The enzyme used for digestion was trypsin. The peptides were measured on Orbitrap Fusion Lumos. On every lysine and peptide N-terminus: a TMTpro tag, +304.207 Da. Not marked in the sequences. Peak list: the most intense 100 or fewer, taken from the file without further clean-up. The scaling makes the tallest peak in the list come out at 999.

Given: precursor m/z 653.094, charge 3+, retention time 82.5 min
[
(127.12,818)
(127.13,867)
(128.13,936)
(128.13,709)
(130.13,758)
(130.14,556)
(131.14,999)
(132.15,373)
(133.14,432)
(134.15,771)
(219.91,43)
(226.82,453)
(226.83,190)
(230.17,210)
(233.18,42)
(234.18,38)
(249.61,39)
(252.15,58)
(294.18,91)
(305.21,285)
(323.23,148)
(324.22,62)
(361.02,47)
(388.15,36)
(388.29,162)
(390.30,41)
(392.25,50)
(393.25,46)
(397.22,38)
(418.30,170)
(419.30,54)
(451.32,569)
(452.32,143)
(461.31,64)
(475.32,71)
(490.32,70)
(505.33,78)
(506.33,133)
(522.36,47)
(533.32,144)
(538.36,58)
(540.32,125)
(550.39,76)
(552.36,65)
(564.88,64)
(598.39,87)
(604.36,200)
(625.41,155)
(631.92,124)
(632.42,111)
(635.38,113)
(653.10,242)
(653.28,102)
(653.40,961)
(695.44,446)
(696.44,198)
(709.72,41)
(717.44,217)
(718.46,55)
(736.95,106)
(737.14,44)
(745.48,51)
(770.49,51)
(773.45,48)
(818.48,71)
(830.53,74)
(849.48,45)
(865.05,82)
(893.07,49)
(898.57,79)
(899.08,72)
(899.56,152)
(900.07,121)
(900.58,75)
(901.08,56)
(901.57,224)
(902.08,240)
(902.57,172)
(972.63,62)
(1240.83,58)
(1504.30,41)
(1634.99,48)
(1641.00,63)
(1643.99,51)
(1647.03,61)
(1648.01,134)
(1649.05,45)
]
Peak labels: 451.32 y1+; 598.39 y2+; 695.44 y3+; 1240.83 y5+; 770.49 y8++; 418.30 b1+; 533.32 b2+; 604.36 b3+; 717.44 b4+; 830.53 b5+; 631.92 b6++; 745.48 b8-NH3++; 390.30 a1+; 505.33 a2+; 653.10 precursor+++; 305.21 whole tag; 127.12 tag reporter; 127.13 tag reporter; 128.13 tag reporter; 128.13 tag reporter; 130.13 tag reporter; 130.14 tag reporter; 131.14 tag reporter; 132.15 tag reporter; 133.14 tag reporter; 134.15 tag reporter; 419.30 b1+ isotope; 452.32 y1+ isotope; 632.42 b6++ isotope; 696.44 y3+ isotope
Possible peptides:
#1 IDAIIKPFK, 0.99
Mods: only the fixed ones; Chemical formula: C75[13C]21H160N14[15N]6O21; Intensity explained: 63%